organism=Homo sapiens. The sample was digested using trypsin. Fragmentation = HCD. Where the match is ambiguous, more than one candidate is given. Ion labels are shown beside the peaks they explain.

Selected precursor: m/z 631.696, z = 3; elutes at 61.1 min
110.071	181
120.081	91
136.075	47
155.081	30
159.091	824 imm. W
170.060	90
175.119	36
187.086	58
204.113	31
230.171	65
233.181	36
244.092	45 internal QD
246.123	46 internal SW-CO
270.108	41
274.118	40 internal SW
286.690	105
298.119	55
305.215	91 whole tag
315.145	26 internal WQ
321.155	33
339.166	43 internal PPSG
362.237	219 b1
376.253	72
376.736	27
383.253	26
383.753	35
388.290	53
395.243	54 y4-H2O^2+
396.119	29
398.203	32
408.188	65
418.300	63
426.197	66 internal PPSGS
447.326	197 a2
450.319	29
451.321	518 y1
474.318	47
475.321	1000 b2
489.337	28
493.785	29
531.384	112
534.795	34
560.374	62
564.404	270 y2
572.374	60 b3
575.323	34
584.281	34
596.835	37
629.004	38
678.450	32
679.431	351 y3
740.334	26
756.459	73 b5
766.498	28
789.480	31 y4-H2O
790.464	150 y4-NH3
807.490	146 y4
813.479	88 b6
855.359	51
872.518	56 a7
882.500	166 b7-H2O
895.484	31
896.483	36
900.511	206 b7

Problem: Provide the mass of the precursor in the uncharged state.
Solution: The m/z less the proton mass (1.00728), all multiplied by 3, is 1892.066 Da.

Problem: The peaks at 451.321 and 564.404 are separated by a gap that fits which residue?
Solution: Gap 113.083: leucine or isoleucine (L/I), residue mass 113.084.

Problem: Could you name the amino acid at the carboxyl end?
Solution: Lysine [K].

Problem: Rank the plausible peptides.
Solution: {"(+304.21)-GLPPSGSWQDLK(+304.21)": "very strong"}

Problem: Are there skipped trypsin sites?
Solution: No.

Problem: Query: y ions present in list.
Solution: y1, y2, y3 and y4.

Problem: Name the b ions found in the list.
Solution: b1, b2, b3, b5, b6 and b7.